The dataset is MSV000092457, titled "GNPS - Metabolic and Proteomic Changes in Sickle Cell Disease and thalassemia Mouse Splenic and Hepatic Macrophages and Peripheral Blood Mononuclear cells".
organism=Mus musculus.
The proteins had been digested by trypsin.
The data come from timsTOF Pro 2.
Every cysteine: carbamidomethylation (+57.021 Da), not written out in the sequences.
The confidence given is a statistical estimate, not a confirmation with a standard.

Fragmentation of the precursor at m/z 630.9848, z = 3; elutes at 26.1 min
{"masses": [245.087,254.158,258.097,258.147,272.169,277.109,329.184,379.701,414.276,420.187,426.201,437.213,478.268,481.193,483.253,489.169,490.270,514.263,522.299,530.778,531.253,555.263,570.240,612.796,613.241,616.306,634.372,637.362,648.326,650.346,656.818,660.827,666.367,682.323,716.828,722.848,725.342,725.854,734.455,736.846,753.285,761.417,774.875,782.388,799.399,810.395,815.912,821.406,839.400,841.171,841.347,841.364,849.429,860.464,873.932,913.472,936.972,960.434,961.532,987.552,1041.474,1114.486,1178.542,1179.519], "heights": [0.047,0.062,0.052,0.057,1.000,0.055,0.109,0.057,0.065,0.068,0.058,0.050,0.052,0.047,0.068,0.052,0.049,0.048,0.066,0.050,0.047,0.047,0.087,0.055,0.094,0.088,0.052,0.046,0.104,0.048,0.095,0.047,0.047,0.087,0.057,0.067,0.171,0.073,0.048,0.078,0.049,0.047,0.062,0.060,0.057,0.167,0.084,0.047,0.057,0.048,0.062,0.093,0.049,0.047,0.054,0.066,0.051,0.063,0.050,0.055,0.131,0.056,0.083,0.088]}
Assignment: AVSAIHSLLCSHDLDPR [probable]
Modified residues: only the fixed ones
Chemical formula: C80H131N25O26S
Monoisotopic mass: 1889.9418 Da
Mass error: -4.9 ppm
Intensity explained: 37%
Bonds covered: 7 of 16
Source protein: Dedicator of cytokinesis protein 8 (Dock8, Q8C147)
Measured neutral mass: 1889.933 Da
Stretches of unproven order: A1-S3, L8-C10, S11-D15, P16-R17
Interpreted peaks: 272.169 y2, 725.342 y12(2+), 810.395 b15(2+), 329.184 b4, 656.818 y11(2+), 483.253 y4-NH3, 716.828 y12-NH3(2+), 258.147 b3, 839.400 y7, 666.367 b7, 761.417 b8-H2O, 821.406 y7-H2O